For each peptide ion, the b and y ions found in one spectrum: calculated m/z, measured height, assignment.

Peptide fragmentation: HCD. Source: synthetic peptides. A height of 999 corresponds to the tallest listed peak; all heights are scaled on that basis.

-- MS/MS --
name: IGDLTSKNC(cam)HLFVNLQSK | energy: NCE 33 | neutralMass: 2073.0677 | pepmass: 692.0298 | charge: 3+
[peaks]
147.113: 319 y1
171.113: 275 b2
234.145: 420 y2
286.140: 999 b3
362.203: 188 y3
475.287: 174 y4
543.309: 58 y9 2+
563.769: 275 b10 2+
589.330: 333 y5
620.311: 130 b11 2+
623.324: 43 y10 2+
680.346: 145 y11 2+
688.399: 290 y6
693.845: 58 b12 2+
743.380: 101 b13 2+
744.393: 203 y12 2+
787.909: 391 y13 2+
800.401: 188 b14 2+
829.441: 43 b8
835.467: 695 y7
838.433: 449 y14 2+
894.975: 130 y15 2+
948.551: 333 y8
964.488: 43 b17 2+
980.999: 319 y17 2+
989.472: 43 b9
1085.610: 58 y9
1126.531: 116 b10
1245.641: 43 y10
1359.684: 58 y11

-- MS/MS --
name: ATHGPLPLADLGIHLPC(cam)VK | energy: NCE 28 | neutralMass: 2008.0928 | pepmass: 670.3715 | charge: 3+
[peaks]
147.113: 222 y1
173.092: 37 b2
246.181: 111 y2
310.151: 462 b3
337.685: 167 b7 2+
367.172: 481 b4
377.207: 407 y6 2+
394.227: 37 b8 2+
406.212: 37 y3
429.745: 55 b9 2+
433.749: 55 y7 2+
462.260: 167 y8 2+
487.259: 185 b10 2+
503.265: 851 y4
518.802: 703 y9 2+
572.311: 167 b12 2+
576.316: 92 y10 2+
577.309: 259 b6
611.834: 130 y11 2+
616.349: 370 y5
628.854: 37 b13 2+
668.376: 55 y12 2+
697.383: 259 b14 2+
716.903: 943 y13 2+
753.408: 592 y6
753.925: 203 b15 2+
773.445: 111 y14 2+
787.446: 92 b8
821.971: 685 y15 2+
850.482: 999 y16 2+
858.483: 55 b9
866.492: 111 y7
882.467: 148 b17 2+
919.011: 92 y17 2+
923.513: 407 y8
932.001: 130 b18 2+
973.510: 500 b10
1036.597: 130 y9
1143.616: 203 b12
1151.624: 55 y10
1222.661: 92 y11
1256.700: 148 b13
1432.798: 130 y13

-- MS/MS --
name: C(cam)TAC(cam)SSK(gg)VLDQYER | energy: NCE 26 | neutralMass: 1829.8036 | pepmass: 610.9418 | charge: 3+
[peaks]
175.119: 80 y1
262.086: 250 b2
304.162: 50 y2
333.123: 120 b3
355.659: 30 y5 2+
412.201: 80 y6 2+
455.181: 70 b7 2+
461.735: 30 y7 2+
467.225: 140 y3
493.153: 90 b4
504.716: 100 b8 2+
561.258: 60 b9 2+
580.185: 60 b5
582.804: 100 y8 2+
595.283: 320 y4
618.771: 20 b10 2+
626.320: 60 y9 2+
667.217: 40 b6
669.836: 120 y10 2+
710.310: 919 y5
749.851: 190 y11 2+
785.370: 430 y12 2+
823.394: 999 y6
835.894: 80 y13 2+
909.355: 90 b7
922.463: 420 y7
1008.424: 100 b8
1164.601: 30 y8
1338.665: 40 y10

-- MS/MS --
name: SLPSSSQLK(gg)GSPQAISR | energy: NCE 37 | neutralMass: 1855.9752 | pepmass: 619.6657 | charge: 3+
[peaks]
175.119: 60 y1
201.123: 120 b2
262.151: 140 y2
336.195: 170 y6 2+
375.235: 100 y3
446.272: 230 y4
529.291: 30 y9 2+
574.331: 140 y5
585.833: 30 y10 2+
671.383: 799 y6
758.416: 200 y7
780.410: 10 y14 2+
798.423: 60 b15 2+
815.437: 999 y8
828.937: 60 y15 2+
1057.575: 360 y9
1170.659: 170 y10
1298.718: 40 y11
1385.750: 30 y12
1472.782: 10 y13

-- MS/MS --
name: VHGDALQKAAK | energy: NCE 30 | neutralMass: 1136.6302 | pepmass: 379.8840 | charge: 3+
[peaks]
147.113: 761 y1
209.145: 397 y4 2+
218.150: 476 y2
237.135: 999 b2
289.187: 793 y3
294.156: 79 b3
329.716: 190 y6 2+
365.235: 397 y7 2+
409.183: 238 b4
417.282: 650 y4
451.259: 444 y9 2+
480.220: 984 b5
519.788: 508 y10 2+
545.341: 634 y5
593.304: 444 b6
658.425: 159 y6
721.363: 95 b7
729.462: 143 y7
901.510: 79 y9

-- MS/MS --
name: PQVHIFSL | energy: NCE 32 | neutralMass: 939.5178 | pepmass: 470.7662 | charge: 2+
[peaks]
110.071: 100 H immonium
132.102: 320 y1
219.134: 370 y2
226.119: 240 b2
231.627: 110 b4 2+
288.169: 160 b5 2+
325.187: 220 b3
361.703: 70 b6 2+
366.202: 40 y3
405.219: 80 b7 2+
462.246: 999 b4
575.330: 390 b5
616.345: 40 y5
715.414: 40 y6
722.398: 70 b6
809.430: 80 b7
843.472: 30 y7

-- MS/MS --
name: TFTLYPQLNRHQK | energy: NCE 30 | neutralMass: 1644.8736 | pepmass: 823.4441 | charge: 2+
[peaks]
147.113: 40 y1
249.123: 130 b2
350.171: 250 b3
463.255: 110 b4
510.789: 220 y8 2+
592.320: 130 y9 2+
626.318: 30 b5
648.862: 50 y10 2+
682.374: 50 y5
699.386: 130 y11 2+
750.391: 50 b12 2+
772.920: 40 y12 2+
795.458: 30 y6
923.517: 30 y7
1020.570: 999 y8
1183.633: 220 y9
1234.658: 30 b10
1296.717: 60 y10
1397.765: 80 y11

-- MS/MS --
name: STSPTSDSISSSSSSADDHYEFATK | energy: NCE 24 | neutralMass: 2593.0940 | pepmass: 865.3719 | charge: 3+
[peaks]
147.113: 61 y1
189.087: 212 b2
248.160: 61 y2
276.119: 30 b3
319.198: 30 y3
373.172: 61 b4
448.219: 30 y7 2+
466.266: 61 y4
474.219: 30 b5
595.309: 61 y5
642.281: 30 y11 2+
676.278: 30 b7
685.797: 30 y12 2+
729.313: 91 y13 2+
758.372: 91 y6
772.829: 91 y14 2+
816.345: 333 y15 2+
859.861: 696 y16 2+
876.395: 61 b9
895.431: 30 y7
916.403: 242 y17 2+
959.919: 393 y18 2+
1010.458: 30 y8
1017.432: 424 y19 2+
1060.948: 484 y20 2+
1111.472: 363 y21 2+
1159.998: 999 y22 2+
1196.522: 61 y10
1203.514: 393 y23 2+
1283.554: 61 y11